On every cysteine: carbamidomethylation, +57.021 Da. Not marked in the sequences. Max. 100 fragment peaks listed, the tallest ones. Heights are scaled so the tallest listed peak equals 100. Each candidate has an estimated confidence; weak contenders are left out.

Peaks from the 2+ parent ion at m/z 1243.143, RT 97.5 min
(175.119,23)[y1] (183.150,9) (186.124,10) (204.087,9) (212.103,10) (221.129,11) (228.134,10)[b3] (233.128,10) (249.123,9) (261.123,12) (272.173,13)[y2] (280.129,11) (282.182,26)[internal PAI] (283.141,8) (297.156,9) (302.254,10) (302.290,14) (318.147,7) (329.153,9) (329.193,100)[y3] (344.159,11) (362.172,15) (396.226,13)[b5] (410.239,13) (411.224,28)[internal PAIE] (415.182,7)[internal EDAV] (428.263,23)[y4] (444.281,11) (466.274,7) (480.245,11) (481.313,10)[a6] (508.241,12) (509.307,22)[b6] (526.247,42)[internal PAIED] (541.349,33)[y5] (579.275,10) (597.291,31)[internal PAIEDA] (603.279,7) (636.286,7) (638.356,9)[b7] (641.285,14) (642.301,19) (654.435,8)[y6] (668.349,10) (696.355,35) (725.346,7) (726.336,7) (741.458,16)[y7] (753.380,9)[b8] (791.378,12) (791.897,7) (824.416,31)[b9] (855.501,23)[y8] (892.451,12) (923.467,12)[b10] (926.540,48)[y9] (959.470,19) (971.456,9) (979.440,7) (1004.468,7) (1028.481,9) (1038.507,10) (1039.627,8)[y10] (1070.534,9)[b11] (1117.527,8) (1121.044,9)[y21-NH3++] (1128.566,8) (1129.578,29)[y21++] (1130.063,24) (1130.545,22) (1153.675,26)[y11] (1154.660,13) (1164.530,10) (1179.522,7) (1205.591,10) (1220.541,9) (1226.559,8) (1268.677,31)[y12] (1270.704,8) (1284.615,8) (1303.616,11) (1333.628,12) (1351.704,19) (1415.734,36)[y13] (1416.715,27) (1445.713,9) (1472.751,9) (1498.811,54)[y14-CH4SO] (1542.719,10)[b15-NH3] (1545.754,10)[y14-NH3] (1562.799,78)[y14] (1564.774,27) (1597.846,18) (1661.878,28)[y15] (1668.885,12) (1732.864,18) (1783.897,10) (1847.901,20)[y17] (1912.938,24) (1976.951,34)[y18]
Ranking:
1) GAVPAIEDAVFM(ox)DNIANSILVGPR	high, 99%
Mods: oxidation on M12
Formula: C109H177N29O35S
Monoisotopic mass: 2484.2683 Da
Share of listed intensity explained: 54%
Bond coverage: 20 of 23
Protein match: Peptidase (Esi_0060_0115, D8LQV2)
Protein positions: 155-178
Measured neutral mass: 2484.271 Da
Order taken from the database: G1-V3, P4-A5

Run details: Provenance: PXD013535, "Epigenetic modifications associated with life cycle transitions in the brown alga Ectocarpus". This one is from Ectocarpus siliculosus. Sample conditions: strain: Ec32; material: histones from isolated nuclei; extract: acid-extracted histones, SDS-PAGE gel band, protease digest. The enzyme used for digestion was trypsin. MS/MS on Q Exactive HF-X, fragmentation by HCD.